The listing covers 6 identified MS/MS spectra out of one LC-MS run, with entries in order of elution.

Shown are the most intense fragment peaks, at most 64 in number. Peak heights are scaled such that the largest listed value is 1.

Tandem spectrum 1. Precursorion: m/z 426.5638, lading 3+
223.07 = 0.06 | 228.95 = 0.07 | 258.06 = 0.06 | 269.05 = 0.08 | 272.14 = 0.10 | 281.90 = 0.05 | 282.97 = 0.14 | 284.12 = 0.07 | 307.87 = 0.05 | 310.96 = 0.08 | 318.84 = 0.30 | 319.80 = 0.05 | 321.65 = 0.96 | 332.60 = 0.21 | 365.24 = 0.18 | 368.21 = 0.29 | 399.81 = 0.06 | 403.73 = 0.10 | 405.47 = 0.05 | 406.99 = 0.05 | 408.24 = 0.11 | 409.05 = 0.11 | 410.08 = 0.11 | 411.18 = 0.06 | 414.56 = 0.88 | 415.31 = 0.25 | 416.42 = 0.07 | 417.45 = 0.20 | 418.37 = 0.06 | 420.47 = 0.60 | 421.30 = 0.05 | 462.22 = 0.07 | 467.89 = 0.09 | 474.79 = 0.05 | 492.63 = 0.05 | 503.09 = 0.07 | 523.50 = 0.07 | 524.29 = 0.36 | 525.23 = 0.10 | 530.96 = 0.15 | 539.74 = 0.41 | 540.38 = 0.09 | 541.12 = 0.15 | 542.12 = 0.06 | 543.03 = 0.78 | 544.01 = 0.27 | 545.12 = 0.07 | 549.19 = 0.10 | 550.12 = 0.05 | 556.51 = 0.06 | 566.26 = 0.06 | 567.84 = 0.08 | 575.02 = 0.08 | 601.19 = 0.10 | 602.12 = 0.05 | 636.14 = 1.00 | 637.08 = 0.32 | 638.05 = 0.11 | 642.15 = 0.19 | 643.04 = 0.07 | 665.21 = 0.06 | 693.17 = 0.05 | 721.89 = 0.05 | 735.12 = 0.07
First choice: KAEDVVSSMLAK (very strong)
Modified residues: none
Matched intensity: 56%
Residues the ladder does not order: E3-D4, M9-K12
Peaks accounted for: 272.14 -> b5 2+, 310.96 -> b3-H2O, 318.84 -> y6 2+, 321.65 -> b6 2+, 365.24 -> b7 2+, 368.21 -> y7 2+, 417.45 -> y8 2+, 420.47 -> p-H2O 3+, 462.22 -> y4, 539.74 -> y10 2+, 543.03 -> b5, 544.01 -> b5 isotope, 549.19 -> y5, 575.02 -> y11 2+, 636.14 -> y6, 637.08 -> y6 isotope, 642.15 -> b6, 643.04 -> b6 isotope, 735.12 -> y7

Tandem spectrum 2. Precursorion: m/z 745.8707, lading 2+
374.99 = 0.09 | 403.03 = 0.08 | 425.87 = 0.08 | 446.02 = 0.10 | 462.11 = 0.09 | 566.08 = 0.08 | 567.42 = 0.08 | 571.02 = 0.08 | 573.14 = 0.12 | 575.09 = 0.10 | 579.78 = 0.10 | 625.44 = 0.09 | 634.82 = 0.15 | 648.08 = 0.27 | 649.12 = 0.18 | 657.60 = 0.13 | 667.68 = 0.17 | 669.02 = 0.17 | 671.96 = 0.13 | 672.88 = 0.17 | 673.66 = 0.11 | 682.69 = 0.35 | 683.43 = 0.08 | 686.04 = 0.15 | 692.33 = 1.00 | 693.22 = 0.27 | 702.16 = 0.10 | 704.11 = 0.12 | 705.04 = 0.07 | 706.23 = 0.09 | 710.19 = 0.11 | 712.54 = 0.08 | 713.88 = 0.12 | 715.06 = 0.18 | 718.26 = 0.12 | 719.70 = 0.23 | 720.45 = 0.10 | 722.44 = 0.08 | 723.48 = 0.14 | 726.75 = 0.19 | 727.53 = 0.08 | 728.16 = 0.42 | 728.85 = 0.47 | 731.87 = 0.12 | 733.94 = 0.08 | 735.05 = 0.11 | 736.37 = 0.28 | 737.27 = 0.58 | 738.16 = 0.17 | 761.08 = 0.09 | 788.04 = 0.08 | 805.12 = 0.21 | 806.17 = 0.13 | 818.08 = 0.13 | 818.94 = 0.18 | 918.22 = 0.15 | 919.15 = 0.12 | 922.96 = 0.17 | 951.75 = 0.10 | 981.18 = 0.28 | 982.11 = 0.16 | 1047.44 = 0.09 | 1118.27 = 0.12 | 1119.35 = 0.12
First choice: EGSVAELTEEGLTR (very strong)
Modified residues: none
Matched intensity: 14%
Residues the ladder does not order: E1-V4, G11-R14
Peaks accounted for: 403.03 -> y7 2+, 425.87 -> b5-H2O, 446.02 -> y4, 573.14 -> b6, 575.09 -> y5, 686.04 -> b7, 704.11 -> y6, 788.04 -> y7-NH3, 805.12 -> y7, 806.17 -> y7 isotope, 918.22 -> y8, 1047.44 -> y9, 1118.27 -> y10

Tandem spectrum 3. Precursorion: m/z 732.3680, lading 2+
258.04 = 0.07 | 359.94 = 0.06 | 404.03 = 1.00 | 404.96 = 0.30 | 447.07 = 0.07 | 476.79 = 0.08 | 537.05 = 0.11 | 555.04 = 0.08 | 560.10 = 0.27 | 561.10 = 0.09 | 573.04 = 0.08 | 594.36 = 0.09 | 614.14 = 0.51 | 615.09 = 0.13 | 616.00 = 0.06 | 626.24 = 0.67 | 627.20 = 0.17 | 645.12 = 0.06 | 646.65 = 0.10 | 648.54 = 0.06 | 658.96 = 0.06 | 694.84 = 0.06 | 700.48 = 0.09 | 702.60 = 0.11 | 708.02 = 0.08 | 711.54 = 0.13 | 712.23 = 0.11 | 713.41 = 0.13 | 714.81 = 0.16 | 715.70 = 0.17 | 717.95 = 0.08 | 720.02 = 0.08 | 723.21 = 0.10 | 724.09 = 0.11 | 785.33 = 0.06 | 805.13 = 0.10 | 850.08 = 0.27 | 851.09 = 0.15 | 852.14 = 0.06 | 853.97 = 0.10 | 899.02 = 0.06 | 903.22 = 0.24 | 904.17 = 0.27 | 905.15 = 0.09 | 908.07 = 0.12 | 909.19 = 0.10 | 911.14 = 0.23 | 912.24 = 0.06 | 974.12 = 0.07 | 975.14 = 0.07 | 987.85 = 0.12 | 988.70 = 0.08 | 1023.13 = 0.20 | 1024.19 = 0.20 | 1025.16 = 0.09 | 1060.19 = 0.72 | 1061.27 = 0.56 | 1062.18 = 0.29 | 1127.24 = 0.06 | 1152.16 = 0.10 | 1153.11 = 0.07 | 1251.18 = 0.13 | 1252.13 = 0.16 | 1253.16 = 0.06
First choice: LVVEDFM(ox)PLPC(cam)K (very strong)
Modified residues: oxidation on M7 and carbamidomethylation on C11
Matched intensity: 48%
Residues the ladder does not order: L1-V2, F6-M7, P8-L9, P10-K12
Peaks accounted for: 404.03 -> y3, 404.96 -> y3 isotope, 614.14 -> y5, 615.09 -> y5 isotope, 626.24 -> y10 2+, 723.21 -> p-H2O 2+, 850.08 -> b7, 851.09 -> b7 isotope, 908.07 -> y7, 1023.13 -> y8, 1060.19 -> b9, 1061.27 -> b9 isotope, 1152.16 -> y9, 1153.11 -> y9 isotope, 1251.18 -> y10

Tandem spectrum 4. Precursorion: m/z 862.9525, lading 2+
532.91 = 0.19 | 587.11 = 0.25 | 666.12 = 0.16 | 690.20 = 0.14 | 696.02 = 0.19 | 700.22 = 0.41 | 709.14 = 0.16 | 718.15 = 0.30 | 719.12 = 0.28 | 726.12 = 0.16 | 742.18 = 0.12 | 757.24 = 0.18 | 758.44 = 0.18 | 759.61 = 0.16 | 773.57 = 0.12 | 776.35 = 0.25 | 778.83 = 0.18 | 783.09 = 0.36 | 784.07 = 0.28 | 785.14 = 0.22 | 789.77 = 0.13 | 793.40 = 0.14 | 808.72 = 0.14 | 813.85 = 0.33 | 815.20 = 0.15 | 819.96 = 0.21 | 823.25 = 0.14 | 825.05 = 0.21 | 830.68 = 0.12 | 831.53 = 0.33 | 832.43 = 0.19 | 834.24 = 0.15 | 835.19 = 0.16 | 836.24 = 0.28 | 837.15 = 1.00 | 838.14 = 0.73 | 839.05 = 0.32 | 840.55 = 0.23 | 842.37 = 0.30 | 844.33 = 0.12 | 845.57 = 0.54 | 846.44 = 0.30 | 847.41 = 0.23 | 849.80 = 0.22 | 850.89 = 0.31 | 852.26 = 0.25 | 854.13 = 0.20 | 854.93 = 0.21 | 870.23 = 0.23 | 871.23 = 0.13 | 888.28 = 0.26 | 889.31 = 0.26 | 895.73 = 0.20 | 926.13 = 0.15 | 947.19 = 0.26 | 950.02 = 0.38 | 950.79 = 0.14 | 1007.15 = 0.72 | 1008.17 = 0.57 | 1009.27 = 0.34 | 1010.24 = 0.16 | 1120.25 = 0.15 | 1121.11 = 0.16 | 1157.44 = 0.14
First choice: LGSYALIGLPNSYSNR (strong)
Modified residues: none
Matched intensity: 25%
Residues the ladder does not order: L1-L6, G8-L9, P10-R16
Peaks accounted for: 587.11 -> b6-H2O, 690.20 -> a7, 700.22 -> b7-H2O, 718.15 -> b7, 757.24 -> b8-H2O, 837.15 -> y7, 888.28 -> b9, 1007.15 -> y9, 1008.17 -> y9 isotope, 1120.25 -> y10

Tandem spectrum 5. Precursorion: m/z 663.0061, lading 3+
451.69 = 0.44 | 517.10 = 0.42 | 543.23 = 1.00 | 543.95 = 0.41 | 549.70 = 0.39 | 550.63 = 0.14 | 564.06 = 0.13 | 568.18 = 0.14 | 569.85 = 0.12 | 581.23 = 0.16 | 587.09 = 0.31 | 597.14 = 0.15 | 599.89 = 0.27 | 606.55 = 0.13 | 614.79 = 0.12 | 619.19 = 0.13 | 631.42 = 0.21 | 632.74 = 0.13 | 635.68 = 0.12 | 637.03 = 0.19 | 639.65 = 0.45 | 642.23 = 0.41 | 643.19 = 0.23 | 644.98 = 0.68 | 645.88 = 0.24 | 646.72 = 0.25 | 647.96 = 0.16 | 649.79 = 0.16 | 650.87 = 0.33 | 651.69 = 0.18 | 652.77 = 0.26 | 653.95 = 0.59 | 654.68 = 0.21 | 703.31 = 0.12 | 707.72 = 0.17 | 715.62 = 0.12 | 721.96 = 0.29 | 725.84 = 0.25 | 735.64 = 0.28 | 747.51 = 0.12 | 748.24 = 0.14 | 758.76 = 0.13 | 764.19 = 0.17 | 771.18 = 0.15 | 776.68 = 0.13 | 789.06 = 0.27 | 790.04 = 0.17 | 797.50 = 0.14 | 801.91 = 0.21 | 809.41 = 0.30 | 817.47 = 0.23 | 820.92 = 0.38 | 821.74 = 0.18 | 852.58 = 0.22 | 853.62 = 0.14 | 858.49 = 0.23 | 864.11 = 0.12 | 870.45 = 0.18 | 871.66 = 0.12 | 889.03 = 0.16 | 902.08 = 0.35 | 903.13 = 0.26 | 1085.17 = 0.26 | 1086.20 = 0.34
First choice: LM(ox)GADGVELPVWWGIAEK (strong)
Modified residues: oxidation on M2
Matched intensity: 30%
Residues the ladder does not order: L1-E8, P10-V11, A16-K18
Peaks accounted for: 451.69 -> b9 2+, 517.10 -> y5, 543.23 -> y9 2+, 549.70 -> b11 2+, 599.89 -> y10 2+, 703.31 -> y6, 735.64 -> b13 2+, 764.19 -> b14 2+, 789.06 -> b8, 790.04 -> b8 isotope, 820.92 -> b15 2+, 889.03 -> y7, 902.08 -> b9, 903.13 -> b9 isotope

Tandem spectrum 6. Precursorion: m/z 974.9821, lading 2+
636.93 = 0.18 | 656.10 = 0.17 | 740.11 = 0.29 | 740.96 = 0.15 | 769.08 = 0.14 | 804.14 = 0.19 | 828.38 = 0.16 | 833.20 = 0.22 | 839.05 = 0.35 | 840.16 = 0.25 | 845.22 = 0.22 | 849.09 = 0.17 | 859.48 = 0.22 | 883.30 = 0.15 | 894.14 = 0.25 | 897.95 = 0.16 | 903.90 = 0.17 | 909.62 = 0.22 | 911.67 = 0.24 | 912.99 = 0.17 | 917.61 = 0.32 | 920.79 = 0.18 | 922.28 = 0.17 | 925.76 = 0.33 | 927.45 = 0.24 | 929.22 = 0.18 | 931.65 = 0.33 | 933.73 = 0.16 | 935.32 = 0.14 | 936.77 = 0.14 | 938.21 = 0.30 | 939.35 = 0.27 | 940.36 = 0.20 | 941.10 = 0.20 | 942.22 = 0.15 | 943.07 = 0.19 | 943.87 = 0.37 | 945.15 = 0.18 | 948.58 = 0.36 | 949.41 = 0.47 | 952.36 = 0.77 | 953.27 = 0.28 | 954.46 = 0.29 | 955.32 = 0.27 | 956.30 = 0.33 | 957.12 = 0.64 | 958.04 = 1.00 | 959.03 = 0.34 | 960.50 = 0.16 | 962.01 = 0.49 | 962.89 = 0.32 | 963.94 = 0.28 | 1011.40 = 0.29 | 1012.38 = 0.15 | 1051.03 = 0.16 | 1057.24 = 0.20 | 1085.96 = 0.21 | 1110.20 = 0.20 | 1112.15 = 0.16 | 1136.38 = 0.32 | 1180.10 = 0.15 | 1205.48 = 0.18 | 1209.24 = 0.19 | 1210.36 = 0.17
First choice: DPESQVLELVVYDWEK (strong)
Modified residues: none
Matched intensity: 13%
Residues the ladder does not order: P2-V6, E8-L9, Y12-K16
Peaks accounted for: 656.10 -> b6, 740.11 -> y5, 740.96 -> y5 isotope, 769.08 -> b7, 839.05 -> y6, 917.61 -> y15 2+, 938.21 -> y7, 1011.40 -> b9, 1012.38 -> b9 isotope

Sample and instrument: Proteolysis: trypsin. These are CID spectra. Expect fragment mass errors of up to 0.5 m/z.